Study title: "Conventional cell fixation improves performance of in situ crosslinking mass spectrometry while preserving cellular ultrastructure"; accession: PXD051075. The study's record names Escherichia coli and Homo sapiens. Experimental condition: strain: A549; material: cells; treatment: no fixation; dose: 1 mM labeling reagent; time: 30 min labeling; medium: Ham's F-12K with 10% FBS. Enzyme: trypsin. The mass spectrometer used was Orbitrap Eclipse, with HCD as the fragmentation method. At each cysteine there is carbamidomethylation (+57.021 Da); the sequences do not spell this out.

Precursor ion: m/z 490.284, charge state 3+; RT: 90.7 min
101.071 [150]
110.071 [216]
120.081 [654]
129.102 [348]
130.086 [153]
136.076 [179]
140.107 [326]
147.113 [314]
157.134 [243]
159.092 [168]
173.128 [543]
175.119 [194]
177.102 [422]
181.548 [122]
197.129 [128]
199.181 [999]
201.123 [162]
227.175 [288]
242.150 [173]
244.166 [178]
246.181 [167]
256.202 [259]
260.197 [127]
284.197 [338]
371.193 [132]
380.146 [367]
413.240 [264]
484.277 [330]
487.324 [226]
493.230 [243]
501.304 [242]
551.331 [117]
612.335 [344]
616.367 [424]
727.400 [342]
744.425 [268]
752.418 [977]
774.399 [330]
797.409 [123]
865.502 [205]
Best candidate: K[Propionyl]VEAQLQELQVK (85%)
Modified residues: propionylation on K1
Molecular formula: C65H113N17O21
Share of listed intensity explained: 38%
Bond coverage: 9 of 11
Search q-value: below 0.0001
Residues whose order the peaks leave open: K1-V2, L9-Q10
Identified fragments:
m/z 147.113: y1
m/z 246.181: y2
m/z 487.324: y4
m/z 244.166: y4^2
m/z 616.367: y5
m/z 744.425: y6
m/z 284.197: b2
m/z 413.240: b3
m/z 484.277: b4
m/z 612.335: b5
m/z 129.102: y1-H2O
m/z 130.086: y1-NH3
m/z 727.400: y6-NH3
m/z 157.134: a1
m/z 256.202: a2
m/z 371.193: int LQE
m/z 101.071: immonium Q